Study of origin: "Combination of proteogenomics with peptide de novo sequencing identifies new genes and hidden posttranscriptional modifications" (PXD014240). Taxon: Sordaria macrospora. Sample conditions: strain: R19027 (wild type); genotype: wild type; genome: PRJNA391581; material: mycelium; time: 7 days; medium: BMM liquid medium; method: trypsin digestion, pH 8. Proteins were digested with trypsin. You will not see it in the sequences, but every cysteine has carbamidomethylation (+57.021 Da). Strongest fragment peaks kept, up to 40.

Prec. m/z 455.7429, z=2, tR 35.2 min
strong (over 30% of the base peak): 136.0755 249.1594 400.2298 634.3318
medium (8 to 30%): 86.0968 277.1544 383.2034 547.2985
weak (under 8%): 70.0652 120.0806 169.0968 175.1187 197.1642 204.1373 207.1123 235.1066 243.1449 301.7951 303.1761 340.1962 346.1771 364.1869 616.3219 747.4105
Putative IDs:
  YISFPAGR (confidence 99%)
Elemental formula: C43H63N11O11
Monoisotopic mass: 909.4709 Da
Precursor error: +0.4 ppm
Matched intensity: 97%
Bonds covered: 6 of 7
Species: Sordaria macrospora
Observed mass: 909.471 Da
Ions assigned: 70.0652 [immonium P] | 86.0968 [immonium L/I] | 120.0806 [immonium F] | 136.0755 [immonium Y] | 169.0968 [PA internal] | 175.1187 [y1+] | 207.1123 [SF-CO internal] | 235.1066 [SF internal] | 249.1594 [a2+] | 277.1544 [b2+] | 303.1761 [y3+] | 346.1771 [b3-H2O+] | 364.1869 [b3+] | 383.2034 [y4-NH3+] | 400.2298 [y4+] | 547.2985 [y5+] | 616.3219 [y6-H2O+] | 634.3318 [y6+] | 747.4105 [y7+]